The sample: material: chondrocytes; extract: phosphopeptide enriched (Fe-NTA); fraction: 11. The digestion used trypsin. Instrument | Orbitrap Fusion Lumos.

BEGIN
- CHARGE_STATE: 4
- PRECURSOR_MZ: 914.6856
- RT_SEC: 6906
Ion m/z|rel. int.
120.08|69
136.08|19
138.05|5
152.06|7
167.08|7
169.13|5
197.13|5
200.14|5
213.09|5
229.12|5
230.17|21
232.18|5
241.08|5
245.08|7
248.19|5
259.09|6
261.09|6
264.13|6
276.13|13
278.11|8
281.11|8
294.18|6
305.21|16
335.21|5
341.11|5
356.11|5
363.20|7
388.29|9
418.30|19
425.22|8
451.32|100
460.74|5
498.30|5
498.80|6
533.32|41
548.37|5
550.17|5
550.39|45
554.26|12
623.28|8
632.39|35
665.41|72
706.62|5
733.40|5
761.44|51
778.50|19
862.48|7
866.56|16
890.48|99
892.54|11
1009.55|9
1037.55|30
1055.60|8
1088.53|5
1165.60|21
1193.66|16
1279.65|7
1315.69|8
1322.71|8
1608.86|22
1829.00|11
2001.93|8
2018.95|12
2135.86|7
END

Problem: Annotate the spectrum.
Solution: y1 (451.32) | y2 (550.39) | y3 (665.41) | y4 (778.50) | y5 (892.54) | y6 (1055.60) | y8 (1315.69) | y11 (1608.86) | b1 (418.30) | b2 (533.32) | b3 (632.39) | b4 (761.44) | b5 (890.48) | b6 (1037.55) | b7 (1165.60) | b8 (1279.65) | a5 (862.48) | a6 (1009.55) | int. PV-CO (169.13) | int. PV (197.13) | int. VE (229.12) | int. EE-H2O (241.08) | int. DE (245.08) | int. EE (259.09) | int. ME (261.09) | int. FQ (276.13) | int. YN (278.11) | int. PPV (294.18) | int. PPVM (425.22) | int. PPVME (554.26) | Imm-F (120.08) | Imm-Y (136.08) | tag ion (305.21)

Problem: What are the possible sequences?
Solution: (+304.21)-LDVEEFQNDEEDLS(+79.97)PPVMEYNIDVK(+304.21)
P(correct): 99%

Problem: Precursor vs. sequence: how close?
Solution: Error -1.4 ppm vs. calculated m/z 914.6869.